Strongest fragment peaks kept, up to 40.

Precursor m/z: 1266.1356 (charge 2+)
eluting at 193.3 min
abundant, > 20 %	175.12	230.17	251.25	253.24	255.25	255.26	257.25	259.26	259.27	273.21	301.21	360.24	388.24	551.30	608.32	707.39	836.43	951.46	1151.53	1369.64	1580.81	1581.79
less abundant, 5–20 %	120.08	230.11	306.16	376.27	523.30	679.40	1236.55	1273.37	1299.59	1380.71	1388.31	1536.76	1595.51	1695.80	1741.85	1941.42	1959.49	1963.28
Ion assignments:
mz,ion
120.08,F immonium
175.12,y1
230.11,internal TQ
230.17,tag ion
273.21,a1
301.21,b1
306.16,y2
360.24,a2
388.24,b2
523.30,a3
551.30,b3
608.32,b4
679.40,a5
707.39,b5
836.43,b6
951.46,b7
1151.53,b9
1369.64,b11
1380.71,y12
1580.81,y14
1695.80,y15
Possible sequences:
1) [+229.1629]-ASYGVEDAEFAITQLAQTTMR (0.99)
Elemental formula: C107[13C]4H176N27[15N]O37S; Calculated monoisotopic mass: 2530.2576 Da; Mass error: -0.4 ppm; Cleavages seen: 11 of 20; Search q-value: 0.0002

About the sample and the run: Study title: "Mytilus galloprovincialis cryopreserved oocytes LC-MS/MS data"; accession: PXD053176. Sample from Mytilus galloprovincialis. Experimental condition: material: oocytes; multiplexed conditions: seawater control, DMSO 1.5 M, ethylene glycol 1.5 M, each cryoprotectant with flash freezing or monitored slow freezing; fraction: 5. The proteins had been digested by trypsin. Acquisition instrument: LTQ Orbitrap Elite.